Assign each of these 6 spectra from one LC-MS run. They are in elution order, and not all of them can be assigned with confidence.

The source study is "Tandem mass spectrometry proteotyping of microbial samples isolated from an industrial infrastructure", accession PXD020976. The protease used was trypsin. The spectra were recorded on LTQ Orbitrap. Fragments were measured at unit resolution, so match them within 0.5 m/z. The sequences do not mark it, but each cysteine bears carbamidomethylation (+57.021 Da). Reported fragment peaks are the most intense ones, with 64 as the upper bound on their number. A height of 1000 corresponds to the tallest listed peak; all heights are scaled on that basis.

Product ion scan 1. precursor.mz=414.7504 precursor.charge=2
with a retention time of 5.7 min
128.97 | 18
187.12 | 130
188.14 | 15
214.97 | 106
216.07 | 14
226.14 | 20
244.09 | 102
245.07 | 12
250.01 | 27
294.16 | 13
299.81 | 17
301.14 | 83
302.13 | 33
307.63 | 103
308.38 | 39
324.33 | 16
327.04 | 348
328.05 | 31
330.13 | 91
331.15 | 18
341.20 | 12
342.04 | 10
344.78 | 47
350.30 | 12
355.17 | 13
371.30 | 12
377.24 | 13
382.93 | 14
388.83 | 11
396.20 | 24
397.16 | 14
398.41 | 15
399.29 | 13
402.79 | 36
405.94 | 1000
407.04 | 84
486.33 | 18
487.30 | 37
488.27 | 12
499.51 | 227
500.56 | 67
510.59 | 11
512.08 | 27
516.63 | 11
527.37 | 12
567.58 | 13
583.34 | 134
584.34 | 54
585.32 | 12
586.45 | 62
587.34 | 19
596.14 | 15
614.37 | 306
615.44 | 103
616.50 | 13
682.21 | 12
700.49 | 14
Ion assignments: -
Ranking: no reliable match

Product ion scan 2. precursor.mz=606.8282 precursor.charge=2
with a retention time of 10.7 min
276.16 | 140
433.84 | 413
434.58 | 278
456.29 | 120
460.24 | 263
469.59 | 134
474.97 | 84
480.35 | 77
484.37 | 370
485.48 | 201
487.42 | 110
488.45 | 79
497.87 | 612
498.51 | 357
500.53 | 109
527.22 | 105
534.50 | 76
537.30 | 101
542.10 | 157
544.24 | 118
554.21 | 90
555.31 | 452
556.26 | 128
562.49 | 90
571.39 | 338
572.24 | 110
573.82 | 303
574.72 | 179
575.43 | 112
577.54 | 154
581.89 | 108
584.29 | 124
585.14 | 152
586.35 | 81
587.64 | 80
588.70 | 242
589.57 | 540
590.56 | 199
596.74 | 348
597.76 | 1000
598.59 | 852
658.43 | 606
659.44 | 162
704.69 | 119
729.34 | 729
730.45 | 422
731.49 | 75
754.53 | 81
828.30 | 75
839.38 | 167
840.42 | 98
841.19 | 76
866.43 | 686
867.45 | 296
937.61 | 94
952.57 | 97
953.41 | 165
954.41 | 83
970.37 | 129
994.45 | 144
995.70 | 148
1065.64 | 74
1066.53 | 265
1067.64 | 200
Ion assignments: -
Ranking: no reliable match

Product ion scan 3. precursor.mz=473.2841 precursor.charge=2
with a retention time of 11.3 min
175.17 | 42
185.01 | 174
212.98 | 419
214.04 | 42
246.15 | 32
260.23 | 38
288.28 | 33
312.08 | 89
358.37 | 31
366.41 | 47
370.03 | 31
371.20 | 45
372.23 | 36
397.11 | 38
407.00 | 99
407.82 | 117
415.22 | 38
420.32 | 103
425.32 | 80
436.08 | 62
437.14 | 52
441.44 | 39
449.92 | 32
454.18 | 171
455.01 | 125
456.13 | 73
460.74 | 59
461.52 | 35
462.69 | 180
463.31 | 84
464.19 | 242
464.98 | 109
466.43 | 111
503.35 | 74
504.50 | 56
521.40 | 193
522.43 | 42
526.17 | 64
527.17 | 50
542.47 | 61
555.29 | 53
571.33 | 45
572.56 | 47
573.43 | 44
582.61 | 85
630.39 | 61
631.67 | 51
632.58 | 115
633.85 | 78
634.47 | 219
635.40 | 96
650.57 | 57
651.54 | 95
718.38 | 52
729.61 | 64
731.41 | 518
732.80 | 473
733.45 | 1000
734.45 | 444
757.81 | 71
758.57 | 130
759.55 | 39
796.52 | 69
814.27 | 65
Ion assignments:
mz,ion
733.45,y7
734.45,y7 iso1
212.98,b2
464.19,prec-H2O++
634.47,y6
521.40,y5
185.01,a2
420.32,y4
635.40,y6 iso1
312.08,b3
425.32,b4
503.35,y5-H2O
522.43,y5 iso1
Ranking:
1) VIVLTGSEK (50%)

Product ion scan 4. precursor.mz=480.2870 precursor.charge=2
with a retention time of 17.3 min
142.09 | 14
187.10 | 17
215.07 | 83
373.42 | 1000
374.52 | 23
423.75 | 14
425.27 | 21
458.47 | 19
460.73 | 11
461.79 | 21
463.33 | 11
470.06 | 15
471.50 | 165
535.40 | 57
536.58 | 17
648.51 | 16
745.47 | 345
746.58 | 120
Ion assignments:
mz,ion
373.42,y7++
745.47,y7
471.50,prec-H2O++
746.58,y7 iso1
215.07,b2
535.40,y5
425.27,b4
536.58,y5 iso1
Ranking:
1) ITPLGGFVR (85%)
Modifications: none
Precursor mass error: -0.6 ppm
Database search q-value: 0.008
Stretches of unproven order: I1-T2, P3-L4, G5-R9

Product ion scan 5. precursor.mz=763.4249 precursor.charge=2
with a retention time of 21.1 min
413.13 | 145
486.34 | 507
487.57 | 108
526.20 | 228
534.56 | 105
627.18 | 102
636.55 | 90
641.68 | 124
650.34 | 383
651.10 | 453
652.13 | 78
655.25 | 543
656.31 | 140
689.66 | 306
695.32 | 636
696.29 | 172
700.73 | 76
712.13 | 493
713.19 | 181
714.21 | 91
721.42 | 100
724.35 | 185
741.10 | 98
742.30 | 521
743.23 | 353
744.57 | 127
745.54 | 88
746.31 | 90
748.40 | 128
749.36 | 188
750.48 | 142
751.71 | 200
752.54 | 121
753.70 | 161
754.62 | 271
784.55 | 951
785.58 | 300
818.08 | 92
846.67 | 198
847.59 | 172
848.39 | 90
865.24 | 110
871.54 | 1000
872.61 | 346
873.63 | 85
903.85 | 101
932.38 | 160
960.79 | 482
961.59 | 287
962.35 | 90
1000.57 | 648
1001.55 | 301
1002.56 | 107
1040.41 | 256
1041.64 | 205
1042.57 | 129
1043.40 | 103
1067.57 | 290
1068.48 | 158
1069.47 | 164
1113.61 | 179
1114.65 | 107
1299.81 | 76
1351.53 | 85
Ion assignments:
mz,ion
871.54,y8
784.55,y7
1000.57,y9
655.25,b5
742.30,b6
486.34,y4
650.34,y11++
872.61,y8 iso1
1001.55,y9 iso1
785.58,y7 iso1
754.62,prec-H2O++
1040.41,b9
526.20,b4
724.35,b6-H2O
1113.61,y10
413.13,b3
656.31,b5 iso1
1114.65,y10 iso1
1351.53,b12
1299.81,y11
Ranking:
1) LIWIESPSNPTLR (90%)
Modifications: none
Precursor mass error: +3.4 ppm
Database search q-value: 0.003
Stretches of unproven order: P7-N9, P10-L12

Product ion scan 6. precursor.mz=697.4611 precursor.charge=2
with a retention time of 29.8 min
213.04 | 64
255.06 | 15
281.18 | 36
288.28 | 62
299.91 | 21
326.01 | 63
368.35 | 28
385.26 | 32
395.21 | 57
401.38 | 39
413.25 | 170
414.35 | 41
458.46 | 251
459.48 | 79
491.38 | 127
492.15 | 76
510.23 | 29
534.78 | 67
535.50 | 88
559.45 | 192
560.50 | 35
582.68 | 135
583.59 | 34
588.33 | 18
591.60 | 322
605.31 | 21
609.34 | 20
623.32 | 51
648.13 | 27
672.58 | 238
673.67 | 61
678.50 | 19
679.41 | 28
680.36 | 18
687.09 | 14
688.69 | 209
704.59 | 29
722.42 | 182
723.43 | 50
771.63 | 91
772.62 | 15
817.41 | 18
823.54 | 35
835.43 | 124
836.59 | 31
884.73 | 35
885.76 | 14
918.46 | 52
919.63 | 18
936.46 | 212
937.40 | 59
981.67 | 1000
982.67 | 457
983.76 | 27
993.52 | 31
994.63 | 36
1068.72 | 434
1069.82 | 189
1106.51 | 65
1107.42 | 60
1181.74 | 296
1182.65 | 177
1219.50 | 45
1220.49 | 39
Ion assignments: -
Ranking: unknown